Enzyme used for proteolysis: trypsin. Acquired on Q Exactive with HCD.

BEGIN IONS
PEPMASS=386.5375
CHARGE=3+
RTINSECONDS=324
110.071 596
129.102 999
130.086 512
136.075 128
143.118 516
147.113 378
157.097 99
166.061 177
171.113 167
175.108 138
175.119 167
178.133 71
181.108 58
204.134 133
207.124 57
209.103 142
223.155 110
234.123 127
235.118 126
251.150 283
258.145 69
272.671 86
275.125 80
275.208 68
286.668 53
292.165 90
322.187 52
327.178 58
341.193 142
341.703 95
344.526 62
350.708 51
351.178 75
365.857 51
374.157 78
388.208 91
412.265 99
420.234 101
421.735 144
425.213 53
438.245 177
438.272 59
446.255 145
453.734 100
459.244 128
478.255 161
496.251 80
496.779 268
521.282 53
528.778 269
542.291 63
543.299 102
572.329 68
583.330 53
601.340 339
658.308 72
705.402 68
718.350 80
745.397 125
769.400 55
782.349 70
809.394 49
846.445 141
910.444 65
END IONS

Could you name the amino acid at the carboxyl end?
K, that is, lysine.

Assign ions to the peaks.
{"147.113": "y1", "275.208": "y2", "438.272": "y3", "478.255": "y7++", "528.778": "y8++", "129.102": "y1-H2O", "130.086": "y1-NH3", "446.255": "y7-CH4SO++", "496.779": "y8-CH4SO++", "175.108": "a2", "136.075": "Imm-Y"}

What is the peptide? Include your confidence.
TTM[+15.9949]RDVYKK
Posterior probability: 99%

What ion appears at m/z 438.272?
That's y3 at m/z 438.272, in other words the last 3 residues (YKK), charge 1+.

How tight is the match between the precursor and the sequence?
m/z (calc) = 386.5376; error = -0.3 ppm.

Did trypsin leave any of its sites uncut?
Number missed: 2, directly after R4 and K8.